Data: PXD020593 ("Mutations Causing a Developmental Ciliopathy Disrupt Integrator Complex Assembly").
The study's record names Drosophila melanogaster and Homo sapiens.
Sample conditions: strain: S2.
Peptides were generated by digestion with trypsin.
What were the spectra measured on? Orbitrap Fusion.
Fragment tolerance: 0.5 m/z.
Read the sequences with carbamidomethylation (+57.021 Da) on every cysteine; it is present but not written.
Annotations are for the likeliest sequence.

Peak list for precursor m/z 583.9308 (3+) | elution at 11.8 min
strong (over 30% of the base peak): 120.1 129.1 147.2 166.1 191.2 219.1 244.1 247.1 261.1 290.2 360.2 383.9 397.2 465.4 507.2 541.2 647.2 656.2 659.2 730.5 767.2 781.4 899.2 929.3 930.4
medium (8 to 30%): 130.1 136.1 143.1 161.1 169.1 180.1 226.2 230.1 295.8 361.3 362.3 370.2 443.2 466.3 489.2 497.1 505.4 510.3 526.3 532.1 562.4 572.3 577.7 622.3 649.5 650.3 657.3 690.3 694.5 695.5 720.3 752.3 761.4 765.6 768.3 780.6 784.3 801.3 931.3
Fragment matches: 129.1 [y1-H2O], 147.2 [y1], 219.1 [a2], 247.1 [b2], 360.2 [b3], 397.2 [y3], 489.2 [b4-H2O], 505.4 [y9-H2O²⁺], 507.2 [b4], 541.2 [y5], 622.3 [y11²⁺], 656.2 [y6], 657.3 [y6 13C], 752.3 [y13²⁺], 784.3 [y7], 899.2 [y8]
Candidate peptides:
  VM(ox)IM(ox)TDQDQDGSHIK, 99%
Formula: C70H116N20O28S2
Calculated monoisotopic mass: 1748.7709 Da
Precursor mass error: -0.2 ppm
Matched intensity: 31%
Bonds covered: 9 of 14
Protein's organism: Drosophila melanogaster
Observed mass: 1748.771 Da
Order taken from the database: V1-M2, T5-Q7, G11-S12, H13-I14